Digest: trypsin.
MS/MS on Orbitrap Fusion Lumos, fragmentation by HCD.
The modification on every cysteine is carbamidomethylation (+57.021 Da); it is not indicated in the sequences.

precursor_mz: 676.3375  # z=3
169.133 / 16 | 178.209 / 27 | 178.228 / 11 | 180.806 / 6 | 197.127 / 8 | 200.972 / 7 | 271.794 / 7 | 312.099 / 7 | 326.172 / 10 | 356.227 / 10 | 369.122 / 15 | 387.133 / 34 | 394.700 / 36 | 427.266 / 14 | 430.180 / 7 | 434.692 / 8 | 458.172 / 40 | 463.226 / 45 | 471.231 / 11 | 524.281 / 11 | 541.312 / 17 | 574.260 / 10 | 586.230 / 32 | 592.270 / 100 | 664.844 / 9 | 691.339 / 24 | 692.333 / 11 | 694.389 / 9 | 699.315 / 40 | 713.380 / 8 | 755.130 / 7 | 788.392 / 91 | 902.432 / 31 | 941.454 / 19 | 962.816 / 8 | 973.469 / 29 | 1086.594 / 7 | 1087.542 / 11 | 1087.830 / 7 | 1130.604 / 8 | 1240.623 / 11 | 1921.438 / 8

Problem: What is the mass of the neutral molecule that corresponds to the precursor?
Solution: In daltons, 2025.991, from (m/z − 1.00728) × 3.

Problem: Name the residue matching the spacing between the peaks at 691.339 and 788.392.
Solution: The interval measures 97.053 and matches proline (P), residue mass 97.053.

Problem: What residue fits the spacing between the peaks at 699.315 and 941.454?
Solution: Here the gap is 242.139, a match for lysine (K) with a diglycine remnant of ubiquitin with its residue mass of 242.138.

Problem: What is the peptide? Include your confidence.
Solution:
* (pyro)-QMSGAQIK(gg)IANPVEGSSGR	0.99

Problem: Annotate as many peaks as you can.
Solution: 463.226: y(5); 592.270: y(6); 691.339: y(7); 788.392: y(8); 394.700: y(8)^2; 902.432: y(9); 973.469: y(10); 387.133: b(4); 458.172: b(5); 586.230: b(6); 699.315: b(7); 941.454: b(8); 471.231: b(8)^2; 574.260: y(6)-18; 312.099: b(3)-18; 369.122: b(4)-18; 430.180: a(5); 169.133: int. PV-28; 197.127: int. PV; 326.172: int. PVE; 427.266: int. K(gg)IA; 541.312: int. K(gg)IAN

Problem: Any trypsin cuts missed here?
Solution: None present.